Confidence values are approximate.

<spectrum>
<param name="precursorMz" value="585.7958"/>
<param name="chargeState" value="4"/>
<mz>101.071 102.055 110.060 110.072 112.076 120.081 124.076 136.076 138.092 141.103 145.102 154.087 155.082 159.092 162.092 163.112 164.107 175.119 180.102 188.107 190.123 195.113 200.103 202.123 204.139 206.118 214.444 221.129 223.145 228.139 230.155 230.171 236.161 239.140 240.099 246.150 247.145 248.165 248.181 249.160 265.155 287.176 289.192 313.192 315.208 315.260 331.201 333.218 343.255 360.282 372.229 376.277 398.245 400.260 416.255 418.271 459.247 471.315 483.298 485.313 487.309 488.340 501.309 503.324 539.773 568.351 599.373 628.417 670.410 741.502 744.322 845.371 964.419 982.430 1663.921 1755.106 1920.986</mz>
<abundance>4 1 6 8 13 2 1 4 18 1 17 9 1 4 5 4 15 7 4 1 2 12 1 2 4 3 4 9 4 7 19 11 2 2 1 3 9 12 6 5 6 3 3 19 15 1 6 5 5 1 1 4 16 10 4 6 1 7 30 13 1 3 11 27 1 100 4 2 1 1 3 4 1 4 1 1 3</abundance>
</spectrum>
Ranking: {"[+229.1629]-LQQAQLWNFHTGSC[+57.0215]QHR": 0.90}
Molecular formula: C99[13C]4H155N32[15N]O28S
Backbone bonds with an ion: 8 of 16
Protein match: Lysine-specific demethylase 6B (KDM6B, O15054)
Residues: 150-166
Protein's organism: Homo sapiens
Order not shown by the fragments: Q5-F9, G12-H16
Fragment annotation: imm. Q = 101.07; imm. H = 110.07; imm. F = 120.08; imm. W = 159.09; y1 = 175.12; cleaved tag = 230.17; a1 = 315.26; b1 = 343.26; b2 = 471.32; b3 = 599.37; b4 = 670.41; y6 = 744.32; y7 = 845.37; y8-H2O = 964.42; y8 = 982.43

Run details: In terms of species, the sample is from Homo sapiens. The sample: strain: iPSC line with NKX2-1 GFP and SFTPC tdTomato reporters; material: iPSC-derived alveolar epithelial type 2 cells; genotype: doxycycline-inducible KRAS G12D in AAVS1; extract: whole proteome; tmt mix: doxycycline vs vehicle. The protein sample was treated with trypsin for digestion. Source instrument: Q Exactive HF-X. Charge deconvolution was applied to those fragments whose charge was readable.